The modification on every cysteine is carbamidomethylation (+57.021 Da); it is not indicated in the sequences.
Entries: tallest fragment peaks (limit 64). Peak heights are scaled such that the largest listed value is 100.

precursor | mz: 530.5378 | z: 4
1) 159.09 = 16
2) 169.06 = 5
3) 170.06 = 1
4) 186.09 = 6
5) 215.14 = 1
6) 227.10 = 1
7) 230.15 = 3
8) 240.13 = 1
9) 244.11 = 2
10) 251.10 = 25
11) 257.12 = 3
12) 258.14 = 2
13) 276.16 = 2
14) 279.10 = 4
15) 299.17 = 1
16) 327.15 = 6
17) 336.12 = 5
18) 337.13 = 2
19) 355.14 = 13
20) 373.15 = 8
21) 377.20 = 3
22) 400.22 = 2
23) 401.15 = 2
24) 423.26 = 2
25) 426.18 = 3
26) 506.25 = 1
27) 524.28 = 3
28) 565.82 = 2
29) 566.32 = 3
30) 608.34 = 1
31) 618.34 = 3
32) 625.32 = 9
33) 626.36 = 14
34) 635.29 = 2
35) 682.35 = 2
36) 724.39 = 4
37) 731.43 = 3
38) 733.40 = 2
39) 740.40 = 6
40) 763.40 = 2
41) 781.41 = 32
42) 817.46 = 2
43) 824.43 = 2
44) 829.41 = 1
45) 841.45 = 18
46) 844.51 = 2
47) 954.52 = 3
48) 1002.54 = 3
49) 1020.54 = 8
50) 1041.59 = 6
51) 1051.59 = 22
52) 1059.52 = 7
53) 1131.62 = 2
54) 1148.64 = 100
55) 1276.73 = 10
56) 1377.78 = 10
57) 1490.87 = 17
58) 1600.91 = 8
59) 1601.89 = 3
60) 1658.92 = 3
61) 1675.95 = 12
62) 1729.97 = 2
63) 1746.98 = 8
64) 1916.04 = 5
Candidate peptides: {"EGWAGQLTKPPITNPRPEK": "almost certain, 99%"}
Modifications: none
Elemental formula: C95H151N27O28
Calculated mass: 2118.1222 Da
Error: -0.0 ppm
Matched intensity: 68%
Cleavages seen: 11 of 18
Stretches of unproven order: E1-W3, G5-Q6, P11-I12, P15-P17, E18-K19
Interpreted peaks: 276.16 (y2), 626.36 (y5), 740.40 (y6), 841.45 (y7), 1051.59 (y9), 1148.64 (y10), 1276.73 (y11), 1377.78 (y12), 1490.87 (y13), 1675.95 (y15), 1746.98 (y16), 373.15 (b3), 258.14 (y2-H2O), 608.34 (y5-H2O), 824.43 (y7-NH3), 1131.62 (y10-NH3), 565.82 (y10-H2O²⁺), 1600.91 (y14-H2O), 1601.89 (y14-NH3), 1658.92 (y15-NH3), 1729.97 (y16-NH3), 1916.04 (y17-NH3), 169.06 (b2-H2O), 355.14 (b3-H2O), 426.18 (b4-H2O), 186.09 (internal GQ), 215.14 (internal LT), 227.10 (internal PE), 230.15 (internal TK), 244.11 (internal GW), 257.12 (internal AGQ), 299.17 (internal GQL), 400.22 (internal GQLT), 159.09 (imm(W))
Likely also present: DYGVTFTEK, 2+, precursor 530.25. Ions: 279.10 (b2), 336.12 (b3), 377.20 (y3), 625.32 (y5), 724.39 (y6), 781.41 (y7)

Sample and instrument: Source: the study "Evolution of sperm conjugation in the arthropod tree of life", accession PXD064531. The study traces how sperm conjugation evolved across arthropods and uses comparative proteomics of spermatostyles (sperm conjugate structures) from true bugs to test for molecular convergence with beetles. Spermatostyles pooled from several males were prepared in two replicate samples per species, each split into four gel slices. Recorded for this sample: organism: Cuerna striata; material: spermatostyles (pooled from several males); extract: SDS-PAGE gel slice, in-gel tryptic digest; fraction: gel slice 4. The protease used was trypsin. The experiment used Orbitrap Fusion Lumos as its mass spectrometer.